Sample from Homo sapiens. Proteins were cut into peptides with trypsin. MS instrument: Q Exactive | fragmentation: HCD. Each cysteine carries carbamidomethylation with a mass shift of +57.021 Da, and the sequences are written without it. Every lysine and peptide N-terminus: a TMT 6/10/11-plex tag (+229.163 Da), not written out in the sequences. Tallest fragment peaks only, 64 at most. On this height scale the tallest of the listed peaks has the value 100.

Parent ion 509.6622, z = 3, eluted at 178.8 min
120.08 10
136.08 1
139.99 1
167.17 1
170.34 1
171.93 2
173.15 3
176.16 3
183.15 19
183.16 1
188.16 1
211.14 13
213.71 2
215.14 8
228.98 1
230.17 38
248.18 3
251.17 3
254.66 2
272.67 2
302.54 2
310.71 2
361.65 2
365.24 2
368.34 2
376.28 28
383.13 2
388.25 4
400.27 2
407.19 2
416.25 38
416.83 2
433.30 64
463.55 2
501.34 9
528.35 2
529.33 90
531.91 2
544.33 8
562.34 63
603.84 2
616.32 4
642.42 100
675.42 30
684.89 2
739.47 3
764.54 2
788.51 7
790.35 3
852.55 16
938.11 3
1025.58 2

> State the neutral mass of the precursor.
Subtract 1.00728 from the m/z and multiply the result by 3: 1525.965 Da.

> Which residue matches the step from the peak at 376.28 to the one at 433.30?
For a gap of 57.02, the match is glycine (G), with residue mass 57.02.

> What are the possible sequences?
WLIPLLEGK - very strong, 99%

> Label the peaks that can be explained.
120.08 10 n/a
136.08 1 n/a
139.99 1 n/a
167.17 1 n/a
170.34 1 n/a
171.93 2 n/a
173.15 3 n/a
176.16 3 n/a
183.15 19 int. IP-CO
183.16 1 n/a
188.16 1 n/a
211.14 13 int. IP
213.71 2 n/a
215.14 8 n/a
228.98 1 n/a
230.17 38 whole tag
248.18 3 n/a
251.17 3 n/a
254.66 2 n/a
272.67 2 y3-H2O++
302.54 2 n/a
310.71 2 n/a
361.65 2 n/a
365.24 2 n/a
368.34 2 n/a
376.28 28 y1+
383.13 2 n/a
388.25 4 a1+
400.27 2 n/a
407.19 2 n/a
416.25 38 b1+
416.83 2 n/a
433.30 64 y2+
463.55 2 n/a
501.34 9 a2+
528.35 2 n/a
529.33 90 b2+
531.91 2 n/a
544.33 8 y3-H2O+
562.34 63 y3+
603.84 2 n/a
616.32 4 n/a
642.42 100 b3+
675.42 30 y4+
684.89 2 n/a
739.47 3 b4+
764.54 2 n/a
788.51 7 y5+
790.35 3 n/a
852.55 16 b5+
938.11 3 n/a
1025.58 2 n/a

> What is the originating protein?
Acyl-CoA dehydrogenase family member 10 (ACAD10, Q6JQN1), residues 779 to 787.